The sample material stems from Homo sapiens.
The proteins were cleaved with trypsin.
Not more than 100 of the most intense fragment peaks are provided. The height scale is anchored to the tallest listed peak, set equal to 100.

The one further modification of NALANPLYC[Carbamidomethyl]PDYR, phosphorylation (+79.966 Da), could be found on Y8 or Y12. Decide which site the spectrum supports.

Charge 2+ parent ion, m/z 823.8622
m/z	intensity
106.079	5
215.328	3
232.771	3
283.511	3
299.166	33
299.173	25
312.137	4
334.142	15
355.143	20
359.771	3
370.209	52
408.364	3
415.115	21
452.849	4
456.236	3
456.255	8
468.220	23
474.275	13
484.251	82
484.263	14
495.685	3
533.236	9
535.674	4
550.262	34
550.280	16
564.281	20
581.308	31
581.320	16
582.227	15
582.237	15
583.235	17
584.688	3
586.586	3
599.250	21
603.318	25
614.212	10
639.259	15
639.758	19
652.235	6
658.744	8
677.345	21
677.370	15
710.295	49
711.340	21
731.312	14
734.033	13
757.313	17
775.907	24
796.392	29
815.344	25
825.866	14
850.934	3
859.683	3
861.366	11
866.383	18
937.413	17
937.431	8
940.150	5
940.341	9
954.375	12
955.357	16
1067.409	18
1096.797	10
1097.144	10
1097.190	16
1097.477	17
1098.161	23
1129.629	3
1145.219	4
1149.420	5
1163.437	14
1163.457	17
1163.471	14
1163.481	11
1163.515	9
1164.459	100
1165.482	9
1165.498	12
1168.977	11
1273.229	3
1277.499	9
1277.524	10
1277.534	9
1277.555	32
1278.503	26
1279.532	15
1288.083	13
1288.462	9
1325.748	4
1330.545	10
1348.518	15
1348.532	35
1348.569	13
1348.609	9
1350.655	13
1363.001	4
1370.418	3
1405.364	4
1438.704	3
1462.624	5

What is seen for y4 at 550.262, y5 at 710.295 and b8 at 937.413 fits Y8 and does not fit Y12. It sits on Y8: NALANPLY[Phospho]C[Carbamidomethyl]PDYR.

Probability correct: 0.90
Peak identities: 484.25: b5; 370.21: b4; 710.30: y5; 1348.53: y10; 550.26: y4; 581.31: b6; 299.17: b3; 815.34: p-NH3^2; 564.28: b6-NH3; 639.76: y9^2 M+1; 1163.46: y8; 937.41: b8; 582.24: y8^2; 677.37: b7-NH3; 639.26: y9^2; 731.31: y11^2; 1330.55: y10-H2O; 1277.50: y9; 533.24: y4-NH3; 456.26: a5